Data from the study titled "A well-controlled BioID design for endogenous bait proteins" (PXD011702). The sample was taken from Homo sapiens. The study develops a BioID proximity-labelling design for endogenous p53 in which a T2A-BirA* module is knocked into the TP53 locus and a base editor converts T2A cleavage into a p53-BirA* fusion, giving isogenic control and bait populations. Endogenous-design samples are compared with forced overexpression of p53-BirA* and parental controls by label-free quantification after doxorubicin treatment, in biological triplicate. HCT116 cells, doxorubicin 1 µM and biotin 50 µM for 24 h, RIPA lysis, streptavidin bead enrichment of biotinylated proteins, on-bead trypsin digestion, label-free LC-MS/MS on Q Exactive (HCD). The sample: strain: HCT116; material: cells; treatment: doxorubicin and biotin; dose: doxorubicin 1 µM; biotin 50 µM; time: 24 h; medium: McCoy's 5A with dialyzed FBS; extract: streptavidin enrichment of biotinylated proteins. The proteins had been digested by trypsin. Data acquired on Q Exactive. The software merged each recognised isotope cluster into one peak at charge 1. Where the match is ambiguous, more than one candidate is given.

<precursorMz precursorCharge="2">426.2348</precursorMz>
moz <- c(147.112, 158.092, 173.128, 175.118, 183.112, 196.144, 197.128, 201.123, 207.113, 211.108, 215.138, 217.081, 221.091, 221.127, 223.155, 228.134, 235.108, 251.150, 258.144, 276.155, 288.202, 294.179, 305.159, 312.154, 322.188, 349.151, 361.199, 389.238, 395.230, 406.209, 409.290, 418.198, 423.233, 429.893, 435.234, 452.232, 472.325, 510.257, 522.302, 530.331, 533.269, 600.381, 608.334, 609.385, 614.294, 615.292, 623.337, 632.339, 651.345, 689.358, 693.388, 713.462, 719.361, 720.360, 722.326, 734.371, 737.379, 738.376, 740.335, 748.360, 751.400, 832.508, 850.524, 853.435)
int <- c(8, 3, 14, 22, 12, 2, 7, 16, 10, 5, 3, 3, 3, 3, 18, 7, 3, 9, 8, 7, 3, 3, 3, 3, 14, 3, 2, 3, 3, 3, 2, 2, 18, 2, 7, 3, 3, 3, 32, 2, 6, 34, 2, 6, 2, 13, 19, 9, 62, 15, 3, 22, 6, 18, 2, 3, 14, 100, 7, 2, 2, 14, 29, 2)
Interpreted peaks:
- y1, 175.118
- y2, 322.188
- y3, 423.233
- y4, 522.302
- y5, 651.345
- y6, 738.376
- b2, 201.123
- y1-NH3, 158.092
- y2-NH3, 305.159
- y3-NH3, 406.209
- y6-H2O, 720.360
- b2-H2O, 183.112
- b3-H2O, 312.154
- a2, 173.128
- internal SE, 217.081
Peptide call: LSEVTFR (confident, 99%)
Matched intensity: 48%
Cleavages seen: 6 of 6
From protein: HEAT repeat-containing protein 1 (HEATR1, Q9H583)
Residues: 1907-1913
Species: Homo sapiens
Measured neutral mass: 850.455 Da
Order not shown by the fragments: none